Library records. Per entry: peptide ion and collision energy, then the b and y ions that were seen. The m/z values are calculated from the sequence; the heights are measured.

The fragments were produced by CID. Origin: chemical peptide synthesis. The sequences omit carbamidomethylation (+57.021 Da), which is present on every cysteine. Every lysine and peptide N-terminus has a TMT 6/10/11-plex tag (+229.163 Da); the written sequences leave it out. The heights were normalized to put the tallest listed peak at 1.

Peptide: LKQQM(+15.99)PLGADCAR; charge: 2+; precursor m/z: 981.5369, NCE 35
343.254,0.060 b1
406.187,1.000 y3
503.726,0.030 y9++
521.214,0.130 y4
592.251,0.050 y5
631.784,0.030 y11++
649.272,0.190 y6
657.404,0.030 b7++
685.915,0.010 b8++
700.512,0.250 b2
721.434,0.040 b9++
762.356,0.040 y7
778.947,0.200 b10++
810.413,0.120 y12++
828.571,0.180 b3
859.409,0.470 y8
894.481,0.100 b12++
956.629,0.290 b4
1006.444,0.090 y9
1103.665,0.240 b5
1134.503,0.050 y10
1200.718,0.010 b6
1262.562,0.090 y11
1313.802,0.110 b7
1370.823,0.030 b8
1441.860,0.070 b9
1556.887,0.830 b10
1619.819,0.070 y12
1716.918,0.030 b11
1787.955,0.080 b12

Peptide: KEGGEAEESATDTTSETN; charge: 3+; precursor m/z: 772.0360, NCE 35
234.108,0.042 y2
358.739,0.011 b2++
363.151,0.021 y3
415.760,0.011 b4++
450.183,0.042 y4
480.282,0.042 b5++
515.800,0.042 b6++
551.231,0.053 y5
580.322,0.137 b7++
644.843,0.147 b8++
652.278,0.074 y6
688.359,0.410 b9++
716.471,0.105 b2
723.877,0.452 b10++
774.401,0.011 b11++
831.915,0.337 b12++
868.353,0.095 y8
882.439,0.358 b13++
932.962,0.621 b14++
939.390,0.021 y9
976.478,0.400 b15++
1026.422,0.042 y10
1041.000,1.000 b16++
1091.524,0.295 b17++
1155.465,0.011 y11

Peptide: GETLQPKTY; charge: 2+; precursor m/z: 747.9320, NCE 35
287.192,0.050 b1
416.234,0.260 b2
489.795,0.050 y6++
517.282,0.270 b3
606.871,0.700 b7++
630.366,0.390 b4
640.387,0.070 y3
657.395,0.780 b8++
737.440,1.000 y4
758.425,0.820 b5
855.477,0.020 b6
865.498,0.130 y5
978.582,0.150 y6
1079.630,0.250 y7
1208.672,0.030 y8

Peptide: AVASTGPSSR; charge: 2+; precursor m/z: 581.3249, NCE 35
175.119,0.150 y1
262.151,0.040 y2
301.207,0.680 b1
302.656,0.090 y6++
346.172,0.030 y7++
400.276,0.650 b2
431.225,0.010 y9++
446.236,0.150 y4
471.313,0.490 b3
503.257,0.570 y5
558.345,0.620 b4
604.305,0.150 y6
659.393,0.350 b5
691.337,0.390 y7
716.414,0.670 b6
762.374,1.000 y8
813.467,0.030 b7
861.442,0.910 y9
900.499,0.280 b8
987.531,0.300 b9

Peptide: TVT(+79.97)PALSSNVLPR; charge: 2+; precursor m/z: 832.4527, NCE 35
331.218,0.030 b1
343.203,0.010 y6++
385.256,0.010 y3
430.286,0.040 b2
611.300,0.020 b3
617.813,0.020 y11++
667.347,0.010 y12++
685.399,0.040 y6
708.353,0.010 b4
772.431,0.070 y7
779.390,0.050 b5
885.515,0.040 y8
892.474,0.050 b6
956.552,0.010 y9
979.506,0.020 b7
1053.605,1.000 y10
1234.619,0.010 y11
1279.650,0.020 b10
1333.688,0.010 y12
1392.734,0.020 b11

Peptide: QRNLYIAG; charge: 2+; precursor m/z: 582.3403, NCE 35
260.160,0.010 y3
358.229,0.020 b1
371.232,0.100 b4++
452.764,0.760 b5++
509.306,1.000 b6++
514.330,0.030 b2
536.308,0.010 y5
544.824,0.880 b7++
628.373,0.010 b3
741.457,0.040 b4
806.452,0.030 y7
904.520,0.200 b5
1017.604,0.070 b6

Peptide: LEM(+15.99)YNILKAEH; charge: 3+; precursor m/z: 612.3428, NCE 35
356.156,0.062 y3
357.211,0.042 y4++
413.753,0.083 y5++
470.295,0.042 y6++
472.297,0.062 b2
527.316,0.062 y7++
619.332,0.083 b3
682.366,0.021 y9++
713.414,0.104 y4
740.436,0.292 b8++
775.954,0.250 b9++
782.396,0.021 b4
826.498,0.125 y5
840.476,1.000 b10++
896.439,0.104 b5
1009.523,0.042 b6

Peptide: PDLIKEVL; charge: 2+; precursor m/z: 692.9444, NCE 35
231.170,0.010 y2
442.250,0.620 b2
513.342,0.130 b5++
555.334,0.130 b3
577.863,1.000 b6++
627.397,0.980 b7++
668.418,0.100 b4
717.471,0.140 y4
830.555,0.100 y5
943.639,0.520 y6
1025.676,0.010 b5
1058.666,0.020 y7

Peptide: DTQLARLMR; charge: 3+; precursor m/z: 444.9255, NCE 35
175.119,0.150 y1
288.176,0.040 y4++
306.159,0.070 y2
323.694,0.040 y5++
345.197,0.360 b1
380.237,0.040 y6++
419.243,0.190 y3
457.766,0.230 b6++
494.790,1.000 y8++
514.309,0.160 b7++
574.303,0.380 b3
575.345,0.130 y4
579.829,0.440 b8++
646.382,0.010 y5
687.387,0.080 b4
758.425,0.030 b5
759.466,0.020 y6

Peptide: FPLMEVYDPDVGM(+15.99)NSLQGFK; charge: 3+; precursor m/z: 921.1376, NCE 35
376.276,0.220 y1
377.239,0.090 b1
474.291,0.030 b2
523.344,0.070 y2
580.366,0.400 y3
587.375,0.040 b3
613.824,0.140 y9++
663.358,0.090 y10++
708.424,0.280 y4
718.416,0.060 b4
720.871,0.010 y11++
769.398,1.000 y12++
821.508,0.110 y5
826.911,0.280 y13++
847.459,0.150 b5
908.540,0.130 y6
946.527,0.210 b6
957.977,0.090 y15++
1022.583,0.080 y7
1109.590,0.320 b7
1169.619,0.030 y8
1224.617,0.670 b8
1226.640,0.350 y9
1436.697,0.050 b10
1535.765,0.190 b11
1537.788,0.090 y12
1592.787,0.020 b12
1739.822,0.010 b13

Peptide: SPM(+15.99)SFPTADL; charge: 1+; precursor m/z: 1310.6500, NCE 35
516.266,0.090 y5
561.290,0.040 b3
648.322,0.080 b4
663.335,0.020 y6
750.367,0.020 y7
795.391,0.640 b5
892.444,0.020 b6
993.491,0.080 b7
994.455,0.410 y9
1064.528,0.260 b8
1179.555,1.000 b9

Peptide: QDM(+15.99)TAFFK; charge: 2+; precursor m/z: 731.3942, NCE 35
358.229,0.160 b1
376.276,0.280 y1
473.256,1.000 b2
523.344,0.200 y2
620.291,0.120 b3
670.413,0.280 y3
721.339,0.040 b4
741.450,0.200 y4
792.376,0.120 b5
842.497,0.160 y5
939.444,0.120 b6
989.533,0.360 y6
1086.513,0.120 b7
1104.560,0.120 y7

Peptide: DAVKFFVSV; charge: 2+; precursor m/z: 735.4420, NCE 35
345.197,0.090 b1
416.234,0.040 b2
436.784,0.080 b4++
510.318,0.170 b5++
515.303,0.070 b3
527.829,0.010 y7++
563.347,0.020 y8++
583.852,0.730 b6++
598.324,0.010 y5
633.387,1.000 b7++
676.903,0.470 b8++
872.561,0.020 b4
955.581,0.070 y6
1019.629,0.020 b5
1054.650,0.040 y7
1125.687,0.090 y8
1166.697,0.010 b6
1265.766,0.010 b7

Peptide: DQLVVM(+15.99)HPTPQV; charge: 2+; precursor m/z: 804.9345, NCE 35
343.198,0.605 y3
345.197,0.290 b1
444.245,0.079 y4
473.256,0.079 b2
534.789,0.132 b7++
541.298,0.290 y5
586.340,0.158 b3
632.840,0.053 y11++
633.839,0.526 b9++
678.357,0.105 y6
682.366,0.079 b10++
685.408,0.316 b4
746.395,1.000 b11++
784.477,0.579 b5
825.392,0.079 y7
924.461,0.105 y8
931.512,0.368 b6
1023.529,0.105 y9
1068.571,0.763 b7
1264.672,0.105 y11
1266.671,0.421 b9